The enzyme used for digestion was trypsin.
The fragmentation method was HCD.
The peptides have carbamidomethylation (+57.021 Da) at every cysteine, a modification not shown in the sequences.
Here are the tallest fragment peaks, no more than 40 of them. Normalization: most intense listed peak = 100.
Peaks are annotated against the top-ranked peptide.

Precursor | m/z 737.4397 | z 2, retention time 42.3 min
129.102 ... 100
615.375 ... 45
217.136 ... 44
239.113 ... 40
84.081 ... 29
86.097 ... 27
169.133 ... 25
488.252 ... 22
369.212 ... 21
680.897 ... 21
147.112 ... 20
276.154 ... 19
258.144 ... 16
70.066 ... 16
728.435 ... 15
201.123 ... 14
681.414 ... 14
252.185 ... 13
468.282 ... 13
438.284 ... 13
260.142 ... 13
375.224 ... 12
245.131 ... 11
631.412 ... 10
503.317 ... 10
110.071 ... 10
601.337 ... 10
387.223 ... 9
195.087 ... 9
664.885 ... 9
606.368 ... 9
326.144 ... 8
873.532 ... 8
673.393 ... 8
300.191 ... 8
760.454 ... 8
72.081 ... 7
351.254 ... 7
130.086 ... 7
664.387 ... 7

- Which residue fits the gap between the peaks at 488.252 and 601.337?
  gap=113.085; residue=leucine or isoleucine (L/I); residue mass=113.084

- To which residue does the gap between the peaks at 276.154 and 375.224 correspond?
  gap=99.070; residue=valine (V); residue mass=99.068

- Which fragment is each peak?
  129.102 is y1-H2O, 615.375 is y10^2, 217.136 is a2, 84.081 is immonium K-NH3, 86.097 is immonium L/I, 488.252 is b4, 680.897 is y11^2, 147.112 is y1, 276.154 is y2, 258.144 is y2-H2O, 728.435 is precursor-H2O^2, 260.142 is int. MK, 375.224 is y3, 245.131 is b2, 631.412 is y5, 503.317 is y4, 601.337 is b5, 664.885 is b11^2 isotope, 606.368 is y10-H2O^2, 873.532 is y7, 760.454 is y6, 72.081 is immonium V, 130.086 is y1-NH3, 664.387 is b11^2

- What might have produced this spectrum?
  IMKDILEKKVEK
How sure: 99%

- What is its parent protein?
  Heat shock protein HSP 90-alpha (HSP90AA1, P07900), residues 574 to 585.

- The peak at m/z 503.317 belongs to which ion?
  m/z 503.317 is labelled y4, which refers to the last 4 residues (KVEK), charge 1+.